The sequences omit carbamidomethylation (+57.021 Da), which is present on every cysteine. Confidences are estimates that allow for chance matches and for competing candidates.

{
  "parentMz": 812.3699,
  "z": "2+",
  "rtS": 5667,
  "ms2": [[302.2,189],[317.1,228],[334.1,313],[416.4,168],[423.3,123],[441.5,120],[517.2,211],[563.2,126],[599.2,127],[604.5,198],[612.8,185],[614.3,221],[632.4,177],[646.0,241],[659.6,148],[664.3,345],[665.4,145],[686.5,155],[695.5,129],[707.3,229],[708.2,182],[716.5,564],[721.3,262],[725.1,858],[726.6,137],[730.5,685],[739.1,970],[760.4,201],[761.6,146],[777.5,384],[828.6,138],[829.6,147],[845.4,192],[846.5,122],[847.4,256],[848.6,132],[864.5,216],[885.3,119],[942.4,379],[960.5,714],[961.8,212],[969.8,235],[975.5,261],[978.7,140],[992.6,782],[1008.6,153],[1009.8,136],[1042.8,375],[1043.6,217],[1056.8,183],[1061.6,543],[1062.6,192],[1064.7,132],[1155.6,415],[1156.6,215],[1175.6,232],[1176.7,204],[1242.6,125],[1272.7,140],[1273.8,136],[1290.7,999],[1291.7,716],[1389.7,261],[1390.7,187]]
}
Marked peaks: 334.1 is y2, 563.2 is y4, 614.3 is b5-H2O, 632.4 is b5, 646.0 is b11^2+, 664.3 is y5, 665.4 is y5 M+1, 695.5 is y11^2+, 739.1 is b12^2+, 760.4 is b6, 777.5 is y6, 847.4 is b7, 848.6 is b7 M+1, 864.5 is y7, 960.5 is b8, 975.5 is y8-NH3, 992.6 is y8, 1061.6 is b9, 1062.6 is b9 M+1, 1155.6 is y9, 1156.6 is y9 M+1, 1175.6 is b10, 1176.7 is b10 M+1, 1272.7 is b11-H2O, 1273.8 is b11-H2O M+1, 1290.7 is b11, 1291.7 is b11 M+1, 1389.7 is y11, 1390.7 is y11 M+1
Potential peptides:
* YASFYKSLTNDWE, 0.99
Modified residues: none
Formula: C76H102N16O24
Mass error: -0.0 ppm
Matched intensity: 55%
Cleavages seen: 10 of 12
Taxon: Schizosaccharomyces pombe
Measured neutral mass: 1622.725 Da
Residues the ladder does not order: Y1-A2, S3-F4

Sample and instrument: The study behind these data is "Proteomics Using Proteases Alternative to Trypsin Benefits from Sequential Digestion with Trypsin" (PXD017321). In terms of species, the sample is from Schizosaccharomyces pombe OY26. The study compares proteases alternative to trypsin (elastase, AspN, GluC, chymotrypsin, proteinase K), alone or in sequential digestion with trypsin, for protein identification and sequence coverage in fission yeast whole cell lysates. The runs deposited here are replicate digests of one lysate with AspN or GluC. Recorded for this sample: strain: oy26; material: whole cell lysate; extract: in-gel digest with GluC. The peptides result from digestion with Glu-C. Measured on LTQ Orbitrap Elite (CID). Fragment tolerance: 0.5 m/z.